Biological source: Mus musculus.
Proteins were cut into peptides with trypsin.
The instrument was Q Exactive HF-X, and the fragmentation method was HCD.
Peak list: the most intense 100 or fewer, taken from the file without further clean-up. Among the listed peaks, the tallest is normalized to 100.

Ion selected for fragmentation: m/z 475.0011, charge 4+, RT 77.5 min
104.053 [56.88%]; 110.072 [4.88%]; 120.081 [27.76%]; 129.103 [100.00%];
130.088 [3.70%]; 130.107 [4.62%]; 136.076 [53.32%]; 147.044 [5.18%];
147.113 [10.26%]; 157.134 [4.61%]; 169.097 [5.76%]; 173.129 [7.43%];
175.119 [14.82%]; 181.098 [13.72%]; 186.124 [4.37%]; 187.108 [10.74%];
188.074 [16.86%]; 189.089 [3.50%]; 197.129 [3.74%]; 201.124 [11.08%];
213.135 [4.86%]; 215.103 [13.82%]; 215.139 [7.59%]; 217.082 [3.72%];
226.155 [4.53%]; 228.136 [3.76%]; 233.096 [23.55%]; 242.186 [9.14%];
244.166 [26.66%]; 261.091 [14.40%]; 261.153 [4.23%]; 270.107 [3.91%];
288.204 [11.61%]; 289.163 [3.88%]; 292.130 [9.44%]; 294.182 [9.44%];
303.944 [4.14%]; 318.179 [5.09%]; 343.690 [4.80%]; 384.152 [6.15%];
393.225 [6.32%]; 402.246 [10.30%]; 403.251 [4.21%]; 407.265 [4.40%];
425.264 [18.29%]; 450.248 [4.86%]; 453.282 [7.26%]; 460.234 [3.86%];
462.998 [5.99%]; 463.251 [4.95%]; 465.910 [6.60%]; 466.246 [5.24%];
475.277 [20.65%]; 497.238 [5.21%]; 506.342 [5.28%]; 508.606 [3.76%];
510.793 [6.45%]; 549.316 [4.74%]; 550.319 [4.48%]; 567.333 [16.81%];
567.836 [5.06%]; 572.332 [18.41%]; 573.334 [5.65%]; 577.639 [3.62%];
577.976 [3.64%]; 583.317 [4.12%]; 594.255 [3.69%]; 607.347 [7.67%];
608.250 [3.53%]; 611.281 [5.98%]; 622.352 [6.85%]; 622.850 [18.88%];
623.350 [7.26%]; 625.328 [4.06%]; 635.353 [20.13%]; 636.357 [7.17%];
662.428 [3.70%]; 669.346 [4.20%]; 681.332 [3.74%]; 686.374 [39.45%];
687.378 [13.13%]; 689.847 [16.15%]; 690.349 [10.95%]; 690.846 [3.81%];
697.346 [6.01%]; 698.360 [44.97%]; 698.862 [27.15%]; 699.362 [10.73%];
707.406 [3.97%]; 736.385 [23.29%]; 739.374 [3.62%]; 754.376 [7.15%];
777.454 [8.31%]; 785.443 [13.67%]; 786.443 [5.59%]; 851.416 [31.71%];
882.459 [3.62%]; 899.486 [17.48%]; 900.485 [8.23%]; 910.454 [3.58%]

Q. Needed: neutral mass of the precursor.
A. 1895.975 Da. Working: subtract the proton mass 1.00728 from the m/z, then multiply by 4.

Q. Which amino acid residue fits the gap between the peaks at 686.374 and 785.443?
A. Difference 99.069, in line with valine (V) (residue mass 99.068).

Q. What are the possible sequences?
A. MELKPGDNLNVNFHLR - near certain

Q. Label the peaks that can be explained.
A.
imm M	104.05
imm H	110.07
imm F	120.08
y1	175.12
y3^2+	213.14
a2	233.10
b2	261.09
int(PGD)	270.11
y2	288.20
y5^2+	343.69
int(PGDN)	384.15
y6^2+	393.23
y3	425.26
y7^2+	450.25
y12^3+	465.91
y12^3+ isotope	466.25
int(PGDNL)	497.24
y13^3+	508.61
y4	572.33
y4 isotope	573.33
int(PGDNLN)	611.28
y5-NH3	669.35
y5	686.37
y5 isotope	687.38
y12-NH3^2+	689.85
y12-NH3^2+ isotope	690.35
y12-NH3^2+ 2nd isotope	690.85
y12^2+	698.36
y12^2+ isotope	698.86
y12^2+ 2nd isotope	699.36
y6	785.44
y6 isotope	786.44
y7-NH3	882.46
y7	899.49
y7 isotope	900.49

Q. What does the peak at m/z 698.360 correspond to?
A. You are looking at y12^2+ at m/z 698.360, which corresponds to the last 12 residues (PGDNLNVNFHLR), charge 2+.

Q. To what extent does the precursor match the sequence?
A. Referenced to the computed m/z of 474.9992, the error is +4.0 ppm.

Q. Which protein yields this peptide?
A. Complement C3 (C3, P01027), residues 463 to 478.

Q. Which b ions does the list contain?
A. b2.